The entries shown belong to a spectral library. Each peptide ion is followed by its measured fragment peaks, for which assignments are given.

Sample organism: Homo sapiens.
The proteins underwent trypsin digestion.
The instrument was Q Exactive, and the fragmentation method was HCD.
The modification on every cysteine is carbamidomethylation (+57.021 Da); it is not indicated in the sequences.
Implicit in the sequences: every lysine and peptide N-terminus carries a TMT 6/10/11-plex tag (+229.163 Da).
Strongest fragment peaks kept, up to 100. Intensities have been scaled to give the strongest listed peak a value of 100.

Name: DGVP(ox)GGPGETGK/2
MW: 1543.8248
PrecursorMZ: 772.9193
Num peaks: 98
100.097 1
100.103 1
116.061 4
116.172 1
155.082 6 GP internal
156.123 1
158.136 1
171.076 5 P(ox)G internal
173.149 8
175.119 1
175.156 3
176.159 5
186.153 6
187.071 1 GE internal
188.159 7
212.102 1 GGP internal
228.097 6 P(ox)GG internal
229.167 4
230.170 83 intact tag
230.182 2
247.196 2
248.181 10
273.212 15
284.123 7 PGE internal
313.149 1
325.150 1 P(ox)GGP internal
339.128 1
341.145 2 GPGE internal
344.193 2
345.197 74 b(1)
374.223 11 a(2)
376.275 17 y(1)
382.171 4 P(ox)GGPG internal
398.166 2
401.215 3
402.218 88 b(2)
409.232 6 y(6) 2+
420.225 1
433.296 30 y(2)
437.745 3 y(7) 2+
455.281 2
465.210 1
472.290 4
473.292 100 a(3)
483.219 4
483.275 2 b(3)-H2O
493.203 1
500.285 4
501.286 84 b(3)
511.214 6 P(ox)GGPGE internal
513.775 1 y(9)-H2O 2+
522.779 8 y(9) 2+
533.343 1
534.344 37 y(3)
552.334 1
594.249 1
600.308 1
612.266 2
614.335 4 b(4)
643.365 1 a(5)
651.271 1
655.364 1
660.332 1
661.335 2
663.386 6 y(4)
669.284 1
671.355 8 b(5)
687.296 2
700.381 1 a(6)
720.409 4 y(5)
728.376 11 b(6)
740.370 1
751.403 1
763.912 5 p-H2O 2+
764.414 5 p-H2O 2+ M+1
815.387 1
817.460 21 y(6)
874.483 11 y(7)
882.458 3 b(8)
887.426 6
889.437 6
890.429 8
931.504 5 y(8)
932.509 5 y(8) M+1
1011.492 6 b(9)
1026.538 6 y(9)-H2O
1043.537 5
1044.551 78 y(9)
1112.544 2 b(10)
1143.615 1 y(10)
1153.312 1
1169.549 1
1200.644 10 y(11)
1315.666 3
1372.695 1
1386.705 1
1387.704 11
1390.716 12
ID confidence: 90%

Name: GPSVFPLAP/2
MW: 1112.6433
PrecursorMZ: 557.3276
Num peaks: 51
101.071 1
103.055 1
107.967 3
110.071 1
116.071 100 y(1)
120.081 78 imm(F)
136.075 5
183.149 34 PL-CO internal
187.107 31 y(2)
211.037 1
211.144 31 PL internal
217.133 1 FP-CO internal
230.170 12 intact tag
235.650 1
245.128 2 FP internal
246.165 3
248.180 1
259.196 1 a(1)
263.138 1
282.181 13 y(3)-H2O
287.191 8 b(1)
345.196 2
359.210 1
376.275 3
393.738 1
397.244 1 y(4)
443.281 5 a(3)
453.265 4 b(3)-H2O
471.276 20 b(3)
489.359 1
524.339 5
529.316 1
540.333 3
541.345 2
542.349 37 a(4)
545.351 2
552.334 8 b(4)-H2O
569.347 3
570.344 92 b(4)
657.374 4
658.433 1
671.406 1
673.422 3
689.417 21 a(5)
699.400 1 b(5)-H2O
716.411 4
717.412 97 b(5)
770.462 2
814.464 3 b(6)
899.554 6 a(7)
927.546 5 b(7)
ID confidence: 99%